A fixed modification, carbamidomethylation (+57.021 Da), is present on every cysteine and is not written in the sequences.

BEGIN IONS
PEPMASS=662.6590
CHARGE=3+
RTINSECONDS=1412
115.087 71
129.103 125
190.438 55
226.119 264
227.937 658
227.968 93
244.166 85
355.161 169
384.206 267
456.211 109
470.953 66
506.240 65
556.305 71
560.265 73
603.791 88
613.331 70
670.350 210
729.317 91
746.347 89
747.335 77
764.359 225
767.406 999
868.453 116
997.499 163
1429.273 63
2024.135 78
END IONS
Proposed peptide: SDKANFTPQETPGGPQSPK (confidence 90%)
Modifications: none | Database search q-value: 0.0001 | Neutral mass: 1984.955 Da | Residues the ladder does not order: S1-T7, P8-Q9, P15-S17, P18-K19
Fragment matches:
  129.103 y1-H2O
  226.119 internal PQ
  244.166 y2
  355.161 internal PQE
  384.206 y8^2+
  456.211 internal TPQE
  556.305 y5
  613.331 y6
  670.350 y7
  746.347 b7-H2O
  747.335 b7-NH3
  764.359 b7
  767.406 y8
  868.453 y9
  997.499 y10

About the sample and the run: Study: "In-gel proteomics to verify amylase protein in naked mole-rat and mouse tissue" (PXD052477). Organisms in this study: Mus musculus and Heterocephalus glaber. Sample conditions: extract: in-gel tryptic digest. The protein sample was treated with trypsin for digestion. Which instrument and fragmentation? Orbitrap Exploris 480 and HCD.